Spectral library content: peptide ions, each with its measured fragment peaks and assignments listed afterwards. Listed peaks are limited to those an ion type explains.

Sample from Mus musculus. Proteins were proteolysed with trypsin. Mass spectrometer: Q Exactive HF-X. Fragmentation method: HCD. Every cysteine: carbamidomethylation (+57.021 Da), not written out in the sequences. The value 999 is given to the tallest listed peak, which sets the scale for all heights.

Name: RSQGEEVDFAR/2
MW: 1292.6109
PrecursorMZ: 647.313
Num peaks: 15
112.087 62 R-NH3 immonium
120.081 179 F immonium
157.109 90 y1-H2O
158.093 109 y1-NH3
175.119 540 y1
393.225 999 y3
607.317 77 y5
638.306 231 parent-H2O^2
638.802 988 parent-NH3^2
687.310 90 b6
901.398 889 b8
1033.473 112 y9-NH3
1048.465 87 b9
1119.500 149 b10
1137.526 97 y10
Match probability: 98%

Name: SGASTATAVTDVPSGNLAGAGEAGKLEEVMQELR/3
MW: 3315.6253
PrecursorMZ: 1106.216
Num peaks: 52
145.061 39 b2
175.119 82 y1
216.098 66 b3
242.113 50 int(PSG)
288.204 71 y2
303.126 39 b4
386.168 110 b5-H2O
404.178 37 b5
417.247 32 y3
457.205 153 b6-H2O
475.214 83 b6
558.253 125 b7-H2O
576.262 64 b7
629.290 277 b8-H2O
647.299 178 b8
658.333 35 y5-H2O
676.344 67 y5
728.356 154 b9-H2O
746.372 175 b9
775.406 36 y6
829.411 44 b10-H2O
894.453 35 y17^2
904.458 40 y7
962.444 69 b11
1033.501 66 y8
1036.518 39 y20^2
1043.500 64 b12-H2O
1061.501 78 b12
1100.231 42 parent-H2O^3
1100.532 103 parent-NH3^3
1119.555 38 y22-H2O^2
1128.577 999 y22^2
1146.580 83 y9
1178.111 323 y23^2
1235.622 159 y24^2
1236.116 331 y24^2 M+1
1277.626 32 y25-NH3^2
1286.132 555 y25^2
1286.636 962 y25^2 M+1
1327.169 41 y26-NH3^2
1331.702 43 y11
1332.703 45 y11 M+1
1335.669 313 y26^2
1371.201 162 y27^2
1371.698 390 y27^2 M+1
1402.723 48 y12
1413.199 52 y28-NH3^2
1421.714 207 y28^2
1450.693 41 b31^2
1457.240 46 y29^2
1588.777 51 y14
1716.865 39 y16
Match probability: 99%